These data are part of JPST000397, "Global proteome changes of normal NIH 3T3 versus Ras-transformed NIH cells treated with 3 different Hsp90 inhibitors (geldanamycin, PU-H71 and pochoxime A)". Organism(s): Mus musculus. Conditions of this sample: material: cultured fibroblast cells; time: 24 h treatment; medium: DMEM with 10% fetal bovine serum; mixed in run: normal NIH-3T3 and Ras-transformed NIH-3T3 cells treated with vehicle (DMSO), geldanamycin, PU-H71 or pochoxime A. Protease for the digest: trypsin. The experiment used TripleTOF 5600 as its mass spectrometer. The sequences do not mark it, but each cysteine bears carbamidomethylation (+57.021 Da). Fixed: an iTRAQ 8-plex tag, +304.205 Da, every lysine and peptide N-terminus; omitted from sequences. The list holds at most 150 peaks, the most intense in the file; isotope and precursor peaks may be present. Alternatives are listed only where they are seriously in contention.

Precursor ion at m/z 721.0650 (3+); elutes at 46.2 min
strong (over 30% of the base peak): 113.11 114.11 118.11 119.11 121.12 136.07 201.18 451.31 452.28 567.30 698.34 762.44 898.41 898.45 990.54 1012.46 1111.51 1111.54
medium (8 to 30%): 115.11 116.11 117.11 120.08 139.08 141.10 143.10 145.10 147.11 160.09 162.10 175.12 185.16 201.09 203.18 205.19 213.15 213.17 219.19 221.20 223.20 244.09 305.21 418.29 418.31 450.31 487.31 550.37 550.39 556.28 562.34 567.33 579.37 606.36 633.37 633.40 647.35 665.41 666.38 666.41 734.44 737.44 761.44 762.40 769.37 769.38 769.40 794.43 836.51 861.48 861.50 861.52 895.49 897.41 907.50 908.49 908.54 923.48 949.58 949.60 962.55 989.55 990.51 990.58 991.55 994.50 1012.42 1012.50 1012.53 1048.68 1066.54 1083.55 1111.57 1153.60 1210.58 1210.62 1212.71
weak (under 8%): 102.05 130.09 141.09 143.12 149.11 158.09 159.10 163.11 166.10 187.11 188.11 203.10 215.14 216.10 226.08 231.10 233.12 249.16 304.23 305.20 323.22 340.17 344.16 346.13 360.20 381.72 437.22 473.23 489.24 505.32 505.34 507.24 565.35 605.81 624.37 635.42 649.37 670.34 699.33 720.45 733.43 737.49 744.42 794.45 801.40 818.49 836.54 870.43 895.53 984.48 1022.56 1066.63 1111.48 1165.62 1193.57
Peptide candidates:
1. LSQEVEYLTEDVK | 99%
Modifications: only the fixed ones
Chemical formula: C82[13C]14H157N21[15N]2O32
Calculated mass: 2160.1775 Da
Mass error: -2.0 ppm
Share of listed intensity explained: 30%
Measured neutral mass: 2160.173 Da
Assigned peaks: 102.05 is imm E, 113.11 is reporter, 114.11 is reporter, 115.11 is reporter, 116.11 is reporter, 117.11 is reporter, 118.11 is reporter, 119.11 is reporter, 121.12 is reporter, 136.07 is imm Y, 305.21 is cleaved tag, 418.29 is b1, 451.31 is y1, 487.31 is b2-H2O, 505.32 is b2, 507.24 is internal-EYLT, 550.39 is y2, 633.37 is b3, 665.41 is y3, 744.42 is b4-H2O, 762.44 is b4, 794.45 is y4, 861.50 is b5, 895.49 is y5, 962.55 is a6, 990.54 is b6, 990.58 is y6-H2O, 991.55 is b6 13C, 1153.60 is b7
Probably co-isolated: FDMAENVVIVASQK [z=3] - 567.30 is b2, 698.34 is b3, 737.44 is y4, 769.38 is b4, 836.51 is y5, 1012.46 is b6, 1111.54 is b7